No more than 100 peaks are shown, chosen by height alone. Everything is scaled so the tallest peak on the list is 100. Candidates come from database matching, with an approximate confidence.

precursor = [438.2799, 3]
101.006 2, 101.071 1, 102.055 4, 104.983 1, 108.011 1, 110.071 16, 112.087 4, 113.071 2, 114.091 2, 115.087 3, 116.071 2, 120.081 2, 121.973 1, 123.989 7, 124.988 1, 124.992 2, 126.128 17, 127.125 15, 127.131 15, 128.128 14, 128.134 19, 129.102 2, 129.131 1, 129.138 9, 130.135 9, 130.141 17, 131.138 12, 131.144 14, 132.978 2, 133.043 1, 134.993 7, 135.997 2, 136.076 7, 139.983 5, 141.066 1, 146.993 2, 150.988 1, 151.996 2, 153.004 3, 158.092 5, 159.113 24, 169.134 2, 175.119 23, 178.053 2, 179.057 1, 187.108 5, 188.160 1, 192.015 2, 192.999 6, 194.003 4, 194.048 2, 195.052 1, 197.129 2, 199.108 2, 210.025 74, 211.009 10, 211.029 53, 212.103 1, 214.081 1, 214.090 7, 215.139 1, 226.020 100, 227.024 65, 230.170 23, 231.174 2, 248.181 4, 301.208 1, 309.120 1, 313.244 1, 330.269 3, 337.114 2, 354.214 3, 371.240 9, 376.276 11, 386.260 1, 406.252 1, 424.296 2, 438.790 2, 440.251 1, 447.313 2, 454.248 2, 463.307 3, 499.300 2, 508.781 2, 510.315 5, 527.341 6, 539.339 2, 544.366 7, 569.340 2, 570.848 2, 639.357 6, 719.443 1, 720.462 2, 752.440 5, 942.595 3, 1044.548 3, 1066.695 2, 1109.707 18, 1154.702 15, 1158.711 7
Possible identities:
  SVK(+229.16)LERPVR	0.99
Modifications: a TMT 6/10/11-plex tag on K3; Elemental formula: C55[13C]4H106N17[15N]O15; Theoretical neutral mass: 1311.8190 Da; Mass error: -0.8 ppm; Explained intensity: 37%; Cleavages seen: 5 of 8; Measured neutral mass: 1311.818 Da; Order taken from the database: S1-V2, L4-E5, P7-V8
Peak assignments:
102.055,Imm-E
112.087,Imm-R-17
126.128,reporter
127.125,reporter
127.131,reporter
128.128,reporter
128.134,reporter
129.131,reporter
129.138,reporter
130.135,reporter
130.141,reporter
131.138,reporter
131.144,reporter
158.092,y1-17
159.113,a2
175.119,y1
187.108,b2
230.170,intact tag
231.174,intact tag iso1
354.214,y3-17
371.240,y3
510.315,y4-17
527.341,y4
544.366,b3
639.357,y5-17
752.440,y6-17
942.595,b6
1109.707,y7-17

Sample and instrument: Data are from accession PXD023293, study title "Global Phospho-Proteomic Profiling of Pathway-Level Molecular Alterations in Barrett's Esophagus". Organism of origin: Homo sapiens. Sample details: material: esophageal biopsy; multiplexed: Barrett's esophagus, paired adjacent normal and non-Barrett's control biopsies. The protein sample was treated with trypsin for digestion. Tandem mass spectra were obtained on Q Exactive HF-X. The software merged each recognised isotope cluster into one peak at charge 1.